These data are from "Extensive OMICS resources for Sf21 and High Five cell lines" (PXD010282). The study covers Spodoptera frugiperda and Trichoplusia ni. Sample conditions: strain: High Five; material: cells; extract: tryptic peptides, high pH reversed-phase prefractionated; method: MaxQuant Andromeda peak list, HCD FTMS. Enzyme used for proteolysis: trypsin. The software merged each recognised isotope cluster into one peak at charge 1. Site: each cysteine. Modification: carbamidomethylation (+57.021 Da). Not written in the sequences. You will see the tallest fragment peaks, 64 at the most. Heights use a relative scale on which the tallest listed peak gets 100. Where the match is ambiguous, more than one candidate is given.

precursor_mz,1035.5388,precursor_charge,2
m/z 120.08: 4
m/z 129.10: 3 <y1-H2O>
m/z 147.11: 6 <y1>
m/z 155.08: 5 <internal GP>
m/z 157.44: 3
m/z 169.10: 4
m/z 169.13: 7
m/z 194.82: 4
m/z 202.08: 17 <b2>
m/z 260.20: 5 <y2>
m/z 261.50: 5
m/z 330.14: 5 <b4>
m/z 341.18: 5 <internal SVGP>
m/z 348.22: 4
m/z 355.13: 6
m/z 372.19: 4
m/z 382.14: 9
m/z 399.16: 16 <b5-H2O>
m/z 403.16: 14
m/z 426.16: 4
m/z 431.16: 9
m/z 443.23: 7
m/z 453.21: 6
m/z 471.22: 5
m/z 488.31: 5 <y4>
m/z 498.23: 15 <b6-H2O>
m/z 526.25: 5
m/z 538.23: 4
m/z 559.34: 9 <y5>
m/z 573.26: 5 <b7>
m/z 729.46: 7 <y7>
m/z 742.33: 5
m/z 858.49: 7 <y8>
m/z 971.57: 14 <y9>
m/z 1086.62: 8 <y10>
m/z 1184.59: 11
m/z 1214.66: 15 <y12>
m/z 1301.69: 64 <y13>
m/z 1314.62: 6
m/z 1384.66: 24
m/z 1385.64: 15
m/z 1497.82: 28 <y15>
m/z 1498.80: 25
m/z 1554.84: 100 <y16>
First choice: SNAGSVGPVSGADLEGLAEVLK, 99%
Mods: none
Formula: C88H148N24O33
Calculated mass: 2069.0641 Da
Matched intensity: 64%
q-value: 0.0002
Stretches of unproven order: S1-N2, A3-G4, S5-V6, P8-V9, G11-A12, G16-L17, E19-V20